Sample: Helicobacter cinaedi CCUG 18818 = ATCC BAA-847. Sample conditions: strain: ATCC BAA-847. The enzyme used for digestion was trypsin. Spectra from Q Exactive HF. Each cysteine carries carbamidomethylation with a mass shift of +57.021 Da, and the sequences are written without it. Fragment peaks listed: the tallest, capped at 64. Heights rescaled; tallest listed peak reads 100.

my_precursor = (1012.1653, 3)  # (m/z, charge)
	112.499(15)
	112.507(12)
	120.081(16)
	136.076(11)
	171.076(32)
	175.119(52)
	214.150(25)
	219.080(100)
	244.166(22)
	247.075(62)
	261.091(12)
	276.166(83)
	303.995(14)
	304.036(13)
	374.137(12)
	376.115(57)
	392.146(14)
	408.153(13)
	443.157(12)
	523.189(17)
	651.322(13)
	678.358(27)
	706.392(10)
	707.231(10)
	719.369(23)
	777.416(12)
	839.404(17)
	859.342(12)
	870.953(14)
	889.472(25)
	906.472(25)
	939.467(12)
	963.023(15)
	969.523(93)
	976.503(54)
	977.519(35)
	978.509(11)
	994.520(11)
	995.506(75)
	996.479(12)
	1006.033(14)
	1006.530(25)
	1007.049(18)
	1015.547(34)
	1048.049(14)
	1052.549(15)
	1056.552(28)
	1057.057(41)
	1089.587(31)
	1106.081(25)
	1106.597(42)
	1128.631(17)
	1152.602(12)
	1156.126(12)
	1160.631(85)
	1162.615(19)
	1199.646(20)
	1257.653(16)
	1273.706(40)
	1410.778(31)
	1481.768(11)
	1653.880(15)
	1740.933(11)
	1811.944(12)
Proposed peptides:
* DMEFDSVVTSLASGNAHIALSGLTINDTR | confident, 99%
PTMs: none
Chemical formula: C128H208N36O47S
Calculated monoisotopic mass: 3033.4713 Da
Precursor error: +0.9 ppm
Matched intensity: 52%
Observed mass: 3033.474 Da
Residues the ladder does not order: D1-M2, D5-V7, S10-A16, G22-L23, T24-D27
Annotation:
	112.499(15) "n/a"
	112.507(12) "n/a"
	120.081(16) "imm F"
	136.076(11) "n/a"
	171.076(32) "n/a"
	175.119(52) "y(1)"
	214.150(25) "n/a"
	219.080(100) "a(2)"
	244.166(22) "n/a"
	247.075(62) "b(2)"
	261.091(12) "ME internal"
	276.166(83) "y(2)"
	303.995(14) "n/a"
	304.036(13) "n/a"
	374.137(12) "EFD-H2O internal"
	376.115(57) "b(3)"
	392.146(14) "EFD internal"
	408.153(13) "n/a"
	443.157(12) "n/a"
	523.189(17) "b(4)"
	651.322(13) "n/a"
	678.358(27) "n/a"
	706.392(10) "n/a"
	707.231(10) "b(6)-H2O"
	719.369(23) "y(6)"
	777.416(12) "n/a"
	839.404(17) "n/a"
	859.342(12) "n/a"
	870.953(14) "n/a"
	889.472(25) "y(8)"
	906.472(25) "n/a"
	939.467(12) "n/a"
	963.023(15) "n/a"
	969.523(93) "n/a"
	976.503(54) "y(9)"
	977.519(35) "n/a"
	978.509(11) "n/a"
	994.520(11) "n/a"
	995.506(75) "n/a"
	996.479(12) "n/a"
	1006.033(14) "y(20)++"
	1006.530(25) "y(20)++ isotope"
	1007.049(18) "n/a"
	1015.547(34) "n/a"
	1048.049(14) "y(21)-NH3++"
	1052.549(15) "n/a"
	1056.552(28) "y(21)++"
	1057.057(41) "y(21)++ isotope"
	1089.587(31) "y(10)"
	1106.081(25) "y(22)++"
	1106.597(42) "n/a"
	1128.631(17) "n/a"
	1152.602(12) "n/a"
	1156.126(12) "n/a"
	1160.631(85) "y(11)"
	1162.615(19) "n/a"
	1199.646(20) "n/a"
	1257.653(16) "n/a"
	1273.706(40) "y(12)"
	1410.778(31) "y(13)"
	1481.768(11) "n/a"
	1653.880(15) "n/a"
	1740.933(11) "n/a"
	1811.944(12) "n/a"